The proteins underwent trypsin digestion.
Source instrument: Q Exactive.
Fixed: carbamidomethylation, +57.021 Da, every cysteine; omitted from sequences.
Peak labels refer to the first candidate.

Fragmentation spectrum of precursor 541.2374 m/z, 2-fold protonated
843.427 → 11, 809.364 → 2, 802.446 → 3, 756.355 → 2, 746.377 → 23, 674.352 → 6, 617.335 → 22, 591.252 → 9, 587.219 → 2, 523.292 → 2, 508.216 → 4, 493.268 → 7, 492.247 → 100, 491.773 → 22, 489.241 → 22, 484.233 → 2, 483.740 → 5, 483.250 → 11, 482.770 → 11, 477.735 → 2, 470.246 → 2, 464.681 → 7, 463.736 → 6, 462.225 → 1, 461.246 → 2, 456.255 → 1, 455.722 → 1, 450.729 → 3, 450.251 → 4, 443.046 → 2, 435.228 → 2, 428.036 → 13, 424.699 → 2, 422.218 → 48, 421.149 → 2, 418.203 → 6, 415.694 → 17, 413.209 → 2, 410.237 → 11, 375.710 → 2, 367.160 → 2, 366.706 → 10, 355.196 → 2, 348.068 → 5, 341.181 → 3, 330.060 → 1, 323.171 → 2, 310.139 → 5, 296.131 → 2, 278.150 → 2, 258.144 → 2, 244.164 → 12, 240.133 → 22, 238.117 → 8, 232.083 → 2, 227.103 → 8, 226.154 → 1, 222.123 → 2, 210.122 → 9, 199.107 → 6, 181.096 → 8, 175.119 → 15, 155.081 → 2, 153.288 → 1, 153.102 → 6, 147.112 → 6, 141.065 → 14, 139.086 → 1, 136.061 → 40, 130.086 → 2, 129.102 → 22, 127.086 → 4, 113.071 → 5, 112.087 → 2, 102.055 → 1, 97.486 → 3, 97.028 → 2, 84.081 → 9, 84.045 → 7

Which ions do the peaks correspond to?
y1 (175.12); y3 (418.20); y4 (489.24); y5 (617.34); y6 (746.38); y7 (843.43); y7²⁺ (422.22); y7-H2O²⁺ (413.21); y8-H3PO4²⁺ (463.74); b2-H3PO4 (141.07); b3-H3PO4 (238.12); b4-H3PO4 (367.16); parent-H3PO4²⁺ (492.25); PE-CO internal (199.11); PE internal (227.10); EK-H2O internal (240.13); EK internal (258.14); PEK internal (355.20); imm. E-H2O (84.05); imm. K-NH3 (84.08); imm. E (102.06); imm. R-NH3 (112.09)

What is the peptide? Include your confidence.
GT[+79.9663]PEKANER
Chance of being right: 99%
Could also be: none

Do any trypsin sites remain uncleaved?
1: after K5.

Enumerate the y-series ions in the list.
y1, y3, y4, y5, y6 and y7.